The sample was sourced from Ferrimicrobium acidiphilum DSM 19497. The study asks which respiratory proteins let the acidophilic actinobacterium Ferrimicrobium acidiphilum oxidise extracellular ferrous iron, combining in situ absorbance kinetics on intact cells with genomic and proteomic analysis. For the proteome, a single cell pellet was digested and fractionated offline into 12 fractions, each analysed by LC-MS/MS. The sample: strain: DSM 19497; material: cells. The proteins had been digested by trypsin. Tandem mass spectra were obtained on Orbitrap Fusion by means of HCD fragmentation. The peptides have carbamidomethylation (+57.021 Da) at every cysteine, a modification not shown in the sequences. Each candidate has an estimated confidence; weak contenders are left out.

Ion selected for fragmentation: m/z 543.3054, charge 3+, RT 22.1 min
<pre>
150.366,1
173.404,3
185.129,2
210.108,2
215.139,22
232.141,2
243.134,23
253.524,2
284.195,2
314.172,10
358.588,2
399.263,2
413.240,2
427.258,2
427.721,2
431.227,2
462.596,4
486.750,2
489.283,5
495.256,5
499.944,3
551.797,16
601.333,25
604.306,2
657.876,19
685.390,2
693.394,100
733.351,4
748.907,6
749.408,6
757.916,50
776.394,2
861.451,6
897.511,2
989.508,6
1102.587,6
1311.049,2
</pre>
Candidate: IEALVLQKEDKEGR (confidence 0.99)
Formula: C70H122N20O24
Explained intensity: 93%
Cleavages seen: 11 of 13
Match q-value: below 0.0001
Source protein: 30S ribosomal protein S1 (rpsA, A0A0D8FSJ1)
Order not fixed by the main ion series: K11-E12, G13-R14
Fragment ions:
232.141: y2
489.283: y4
604.306: y5
733.351: y6
861.451: y7
431.227: y7(2+)
989.508: y8
495.256: y8(2+)
1102.587: y9
551.797: y9(2+)
601.333: y10(2+)
657.876: y11(2+)
693.394: y12(2+)
462.596: y12(3+)
757.916: y13(2+)
243.134: b2
314.172: b3
427.258: b4
486.750: y8-NH3(2+)
748.907: y13-H2O(2+)
749.408: y13-NH3(2+)
215.139: a2
399.263: a4
185.129: int. AL
413.240: int. EALV